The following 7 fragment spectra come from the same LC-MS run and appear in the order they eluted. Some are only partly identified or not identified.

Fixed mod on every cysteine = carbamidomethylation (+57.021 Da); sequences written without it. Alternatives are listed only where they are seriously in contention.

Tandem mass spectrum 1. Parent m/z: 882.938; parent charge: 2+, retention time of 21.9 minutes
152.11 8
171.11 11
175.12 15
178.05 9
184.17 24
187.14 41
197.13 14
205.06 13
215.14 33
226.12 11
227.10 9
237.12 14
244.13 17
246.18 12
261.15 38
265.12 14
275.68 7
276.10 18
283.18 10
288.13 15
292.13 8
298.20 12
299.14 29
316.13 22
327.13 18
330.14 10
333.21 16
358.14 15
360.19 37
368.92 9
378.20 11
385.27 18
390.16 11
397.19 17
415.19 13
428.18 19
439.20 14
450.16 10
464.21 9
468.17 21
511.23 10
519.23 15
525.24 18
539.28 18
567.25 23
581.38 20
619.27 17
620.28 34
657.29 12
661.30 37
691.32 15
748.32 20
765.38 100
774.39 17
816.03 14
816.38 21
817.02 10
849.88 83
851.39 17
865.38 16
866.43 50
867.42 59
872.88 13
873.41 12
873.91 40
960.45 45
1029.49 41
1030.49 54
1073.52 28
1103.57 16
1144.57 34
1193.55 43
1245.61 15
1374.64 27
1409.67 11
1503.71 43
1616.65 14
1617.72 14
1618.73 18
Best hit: RFQNDIGELATEENK as its M+1 isotope
Probability: 99%
Alternative assignments: n/a
Intensity explained: 27%
Matched peaks: y2-NH3 244.13, y2 261.15, y4 519.23, y5 620.28, b5 661.30, y6 691.32, b6 774.39, parent-H2O++ 873.41, parent-NH3++ 873.91, b8 960.45, b9 1073.52, y10 1103.57, b10 1144.57, b11 1245.61, b12 1374.64, b13 1503.71, b14 1617.72, b14 iso1 1618.73

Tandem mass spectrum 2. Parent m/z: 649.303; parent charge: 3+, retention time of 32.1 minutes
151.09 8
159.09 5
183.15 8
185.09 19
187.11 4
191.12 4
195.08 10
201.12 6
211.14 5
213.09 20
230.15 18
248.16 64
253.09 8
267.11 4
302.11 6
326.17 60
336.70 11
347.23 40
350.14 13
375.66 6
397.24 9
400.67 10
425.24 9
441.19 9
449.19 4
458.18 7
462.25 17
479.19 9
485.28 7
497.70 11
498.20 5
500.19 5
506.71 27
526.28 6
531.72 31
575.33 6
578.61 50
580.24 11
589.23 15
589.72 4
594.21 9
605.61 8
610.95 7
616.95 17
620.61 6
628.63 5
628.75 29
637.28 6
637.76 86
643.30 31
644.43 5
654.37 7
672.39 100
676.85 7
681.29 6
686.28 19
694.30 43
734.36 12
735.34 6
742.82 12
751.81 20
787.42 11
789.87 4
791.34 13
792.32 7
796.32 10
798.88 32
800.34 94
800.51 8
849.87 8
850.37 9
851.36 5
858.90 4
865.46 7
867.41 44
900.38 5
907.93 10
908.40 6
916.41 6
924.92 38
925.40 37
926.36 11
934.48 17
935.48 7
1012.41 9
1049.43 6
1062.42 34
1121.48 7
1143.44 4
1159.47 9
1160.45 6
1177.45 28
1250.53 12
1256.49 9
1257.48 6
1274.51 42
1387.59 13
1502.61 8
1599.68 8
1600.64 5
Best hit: PDHEDRFDFDPLDVTK
Probability: 99%
Alternative assignments: n/a
Intensity explained: 70%
Matched peaks: PL-CO internal 183.15, a2 185.09, b2-H2O 195.08, VT internal 201.12, PL internal 211.14, b2 213.09, y2-H2O 230.15, y2 248.16, DH internal 253.09, HE internal 267.11, DPL internal 326.17, y6++ 336.70, y3 347.23, b3 350.14, b6++ 375.66, PLDV internal 425.24, DPLD internal 441.19, y4 462.25, b4 479.19, b8-H2O++ 497.70, b8-NH3++ 498.20, b8++ 506.71, y5 575.33, y14+++ 578.61, b9++ 580.24, b5 594.21, y15+++ 616.95, b10-H2O++ 628.75, b10++ 637.76, parent-H2O+++ 643.30, y6-H2O 654.37, y6 672.39, y11++ 676.85, b11++ 686.28, y12++ 734.36, b12++ 742.82, y7 787.42, y13-H2O++ 789.87, b13-H2O++ 791.34, y13++ 798.88, b13++ 800.34, b14++ 849.87, b14++ iso1 850.37, y14-NH3++ 858.90, y14++ 867.41, y15-NH3++ 916.41, y15++ 924.92, y8 934.48, b8 1012.41, b9 1159.47, b10-H2O 1256.49, b10-NH3 1257.48, b10 1274.51

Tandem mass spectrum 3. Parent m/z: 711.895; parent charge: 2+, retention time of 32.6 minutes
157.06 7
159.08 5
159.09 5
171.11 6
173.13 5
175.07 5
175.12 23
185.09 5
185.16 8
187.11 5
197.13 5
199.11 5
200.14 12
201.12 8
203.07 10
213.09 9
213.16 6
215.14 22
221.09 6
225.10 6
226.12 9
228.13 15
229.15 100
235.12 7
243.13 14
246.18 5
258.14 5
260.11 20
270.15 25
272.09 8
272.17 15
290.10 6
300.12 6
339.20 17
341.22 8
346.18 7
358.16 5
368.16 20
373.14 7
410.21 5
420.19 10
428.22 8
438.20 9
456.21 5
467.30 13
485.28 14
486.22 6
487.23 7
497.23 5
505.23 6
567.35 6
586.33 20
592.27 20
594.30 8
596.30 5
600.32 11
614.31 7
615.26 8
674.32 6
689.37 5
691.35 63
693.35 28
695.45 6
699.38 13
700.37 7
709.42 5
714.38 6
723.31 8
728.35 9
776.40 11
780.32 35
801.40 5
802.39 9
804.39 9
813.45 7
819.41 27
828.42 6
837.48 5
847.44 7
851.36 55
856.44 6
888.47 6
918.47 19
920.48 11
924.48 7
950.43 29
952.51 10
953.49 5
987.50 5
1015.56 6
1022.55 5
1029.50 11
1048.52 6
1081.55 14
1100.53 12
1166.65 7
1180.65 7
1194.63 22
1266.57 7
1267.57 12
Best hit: LEDGAELKPQIPL
Probability: 99%
Alternative assignments: n/a
Intensity explained: 20%
Matched peaks: a2 215.14, y2 229.15, b2 243.13, b3 358.16, b5 486.22, y5 567.35, b6 615.26, y6 695.45, b7 728.35, b8 856.44, b9 953.49, b10 1081.55, a11 1166.65, y11 1180.65, b11 1194.63

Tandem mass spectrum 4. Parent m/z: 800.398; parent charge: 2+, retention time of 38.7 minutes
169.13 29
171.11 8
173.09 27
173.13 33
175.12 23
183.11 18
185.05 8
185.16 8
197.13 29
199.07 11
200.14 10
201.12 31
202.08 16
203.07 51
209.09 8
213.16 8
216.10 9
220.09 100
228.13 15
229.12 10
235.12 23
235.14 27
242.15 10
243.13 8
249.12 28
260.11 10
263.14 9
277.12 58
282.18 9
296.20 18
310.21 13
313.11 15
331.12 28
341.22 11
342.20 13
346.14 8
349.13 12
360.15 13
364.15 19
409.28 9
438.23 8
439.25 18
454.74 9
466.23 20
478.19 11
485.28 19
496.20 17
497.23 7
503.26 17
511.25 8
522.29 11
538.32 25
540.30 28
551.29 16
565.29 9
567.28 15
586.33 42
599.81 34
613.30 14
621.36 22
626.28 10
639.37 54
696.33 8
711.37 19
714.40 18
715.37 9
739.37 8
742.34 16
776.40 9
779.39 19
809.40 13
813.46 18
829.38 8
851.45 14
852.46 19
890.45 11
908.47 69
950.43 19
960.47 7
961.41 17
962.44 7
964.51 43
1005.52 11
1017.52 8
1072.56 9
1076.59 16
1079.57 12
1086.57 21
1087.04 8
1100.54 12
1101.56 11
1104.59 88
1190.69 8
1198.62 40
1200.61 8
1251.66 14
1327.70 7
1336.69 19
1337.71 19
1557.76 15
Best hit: VPVLETPDGPVFESN
Probability: 98%
Alternative assignments: n/a
Intensity explained: 41%
Matched peaks: a2 169.13, b2 197.13, y2-H2O 202.08, y2-NH3 203.07, y2 220.09, b3 296.20, PVL internal 310.21, y3-H2O 331.12, VLE internal 342.20, FES-H2O internal 346.14, y3 349.13, FES internal 364.15, b4 409.28, PVLE internal 439.25, PDGPV internal 466.23, y4-H2O 478.19, y4 496.20, b5 538.32, PVLET internal 540.30, b6-H2O 621.36, b6 639.37, b8 851.45, b9-H2O 890.45, b9 908.47, y9 961.41, b10 1005.52, a11 1076.59, b11 1104.59, b12 1251.66

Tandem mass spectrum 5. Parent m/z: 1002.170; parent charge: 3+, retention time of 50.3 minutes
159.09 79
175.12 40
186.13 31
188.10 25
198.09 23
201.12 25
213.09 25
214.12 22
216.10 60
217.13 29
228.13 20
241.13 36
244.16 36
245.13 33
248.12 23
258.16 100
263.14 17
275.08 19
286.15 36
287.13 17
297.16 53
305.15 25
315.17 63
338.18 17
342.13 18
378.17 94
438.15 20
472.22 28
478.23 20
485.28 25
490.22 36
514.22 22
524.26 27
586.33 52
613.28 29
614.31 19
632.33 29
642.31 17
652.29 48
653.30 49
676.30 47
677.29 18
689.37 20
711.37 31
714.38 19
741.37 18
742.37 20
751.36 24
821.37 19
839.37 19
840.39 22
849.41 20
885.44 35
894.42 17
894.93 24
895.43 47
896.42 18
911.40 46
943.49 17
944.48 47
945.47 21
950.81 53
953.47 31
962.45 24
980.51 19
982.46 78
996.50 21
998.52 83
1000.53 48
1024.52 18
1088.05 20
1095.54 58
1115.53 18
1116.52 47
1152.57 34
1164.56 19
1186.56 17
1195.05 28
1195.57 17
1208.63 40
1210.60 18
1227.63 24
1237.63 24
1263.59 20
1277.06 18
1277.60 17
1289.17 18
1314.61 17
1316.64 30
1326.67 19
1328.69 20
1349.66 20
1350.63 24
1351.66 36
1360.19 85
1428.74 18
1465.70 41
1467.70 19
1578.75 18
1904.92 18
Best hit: WVSGTGIEAIGDKLLNSFDGPPTFEQ[+0.9840]PK
Probability: 60%
Alternative assignments: something else - 40%
Matched peaks: immonium W 159.09, GTG-H2O internal 198.09, GTG internal 216.10, y2 244.16, a2 258.16, b2 286.15, LNS-H2O internal 297.16, LNS internal 315.17, TFE internal 378.17, b14++ 714.38, y8 944.48, parent-NH3+++ 996.50, y20++ 1088.05, y10 1116.52, y21++ 1152.57, b12 1186.56, y23++ 1237.63, y11 1263.59, b25++ 1316.64, y12 1350.63, y26-NH3++ 1351.66, y26++ 1360.19

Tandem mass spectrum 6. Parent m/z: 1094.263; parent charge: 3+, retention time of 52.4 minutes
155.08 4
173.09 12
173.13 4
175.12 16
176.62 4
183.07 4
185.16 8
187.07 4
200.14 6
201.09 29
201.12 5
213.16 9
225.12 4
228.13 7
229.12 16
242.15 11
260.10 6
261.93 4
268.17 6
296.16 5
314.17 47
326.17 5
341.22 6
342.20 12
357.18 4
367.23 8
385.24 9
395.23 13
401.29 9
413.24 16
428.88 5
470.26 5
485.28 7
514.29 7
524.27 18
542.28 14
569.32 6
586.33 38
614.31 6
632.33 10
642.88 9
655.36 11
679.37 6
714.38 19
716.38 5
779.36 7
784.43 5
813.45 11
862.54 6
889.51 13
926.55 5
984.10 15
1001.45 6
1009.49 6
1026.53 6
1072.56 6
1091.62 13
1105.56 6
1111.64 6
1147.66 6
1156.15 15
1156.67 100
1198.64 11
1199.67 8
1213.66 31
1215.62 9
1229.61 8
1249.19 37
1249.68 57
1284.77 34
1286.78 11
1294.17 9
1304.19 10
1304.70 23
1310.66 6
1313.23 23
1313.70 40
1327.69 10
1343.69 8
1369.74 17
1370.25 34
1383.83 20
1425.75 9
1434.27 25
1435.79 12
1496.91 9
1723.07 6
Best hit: EALVELQADESEGADILLVKPGLPYLDIIR as its M+1 isotope
Probability: 98%
Alternative assignments: n/a
Intensity explained: 57%
Matched peaks: PG internal 155.08, a2 173.09, y1 175.12, b2-H2O 183.07, LV-CO internal 185.16, AD internal 187.07, b2 201.09, VE-CO internal 201.12, LV internal 213.16, VE internal 229.12, LQ internal 242.15, PGL internal 268.17, b3-H2O 296.16, b3 314.17, LVE internal 342.20, GADI internal 357.18, a4 385.24, b4-H2O 395.23, y3 401.29, b4 413.24, VELQ internal 470.26, a5 514.29, b5-H2O 524.27, b5 542.28, y11++ 642.88, b6 655.36, y7 889.51, y20++ 1091.62, y21++ 1156.15, y10 1156.67, y22++ 1213.66, y11 1284.77, y24-H2O++ 1304.19, y24-NH3++ 1304.70, y25++ 1369.74, y25++ iso1 1370.25, y12 1383.83, y26-NH3++ 1425.75, y26++ 1434.27, y13 1496.91, y15 1723.07

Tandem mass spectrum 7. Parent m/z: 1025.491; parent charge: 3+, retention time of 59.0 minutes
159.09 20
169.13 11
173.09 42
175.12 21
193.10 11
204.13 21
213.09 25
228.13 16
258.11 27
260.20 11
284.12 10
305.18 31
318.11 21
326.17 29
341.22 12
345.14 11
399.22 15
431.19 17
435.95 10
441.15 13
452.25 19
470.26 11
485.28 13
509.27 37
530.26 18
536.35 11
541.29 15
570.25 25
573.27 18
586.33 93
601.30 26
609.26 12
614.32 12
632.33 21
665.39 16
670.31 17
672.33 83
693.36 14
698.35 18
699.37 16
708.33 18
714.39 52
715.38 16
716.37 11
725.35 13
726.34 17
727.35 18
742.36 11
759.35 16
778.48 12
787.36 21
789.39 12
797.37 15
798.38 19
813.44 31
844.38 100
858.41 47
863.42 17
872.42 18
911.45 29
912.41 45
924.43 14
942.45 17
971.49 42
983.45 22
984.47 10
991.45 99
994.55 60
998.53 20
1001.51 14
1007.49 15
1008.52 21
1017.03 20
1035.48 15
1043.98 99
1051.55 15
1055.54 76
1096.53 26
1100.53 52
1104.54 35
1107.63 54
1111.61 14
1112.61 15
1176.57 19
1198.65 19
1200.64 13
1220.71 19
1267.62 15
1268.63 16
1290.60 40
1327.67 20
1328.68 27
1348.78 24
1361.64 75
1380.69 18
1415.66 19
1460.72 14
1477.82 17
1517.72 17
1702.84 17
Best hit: MDALVAAWLP[+15.9949]GTEGQGVADALFGDYGFTGK as its M+1 isotope
Probability: 75%
Alternative assignments: MDALVAAW[+15.9949]LPGTEGQGVADALFGDYGFTGK as its M+1 isotope - 25%
The fragments leave the site open.
Matched peaks for the leading candidate: immonium W 159.09, y2 204.13, GVA internal 228.13, ADA internal 258.11, y3 305.18, b3 318.11, GTEG internal 345.14, DALV internal 399.22, b4 431.19, y4 452.25, y5 509.27, b5 530.26, b6 601.30, b7 672.33, y7 787.36, y8 844.38, b8 858.41, b9 971.49, y9 991.45, y10 1104.54, y12 1290.60, y13 1361.64, y14 1460.72, y15 1517.72

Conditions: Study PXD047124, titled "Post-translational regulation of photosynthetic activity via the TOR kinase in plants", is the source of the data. Species of origin: Nicotiana benthamiana. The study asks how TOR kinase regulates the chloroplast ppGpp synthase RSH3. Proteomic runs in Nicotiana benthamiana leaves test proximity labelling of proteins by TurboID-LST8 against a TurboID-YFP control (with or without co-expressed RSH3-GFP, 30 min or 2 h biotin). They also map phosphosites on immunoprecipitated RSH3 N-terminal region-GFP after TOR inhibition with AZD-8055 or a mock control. Proteolysis: trypsin. Instrument: Q Exactive, HCD.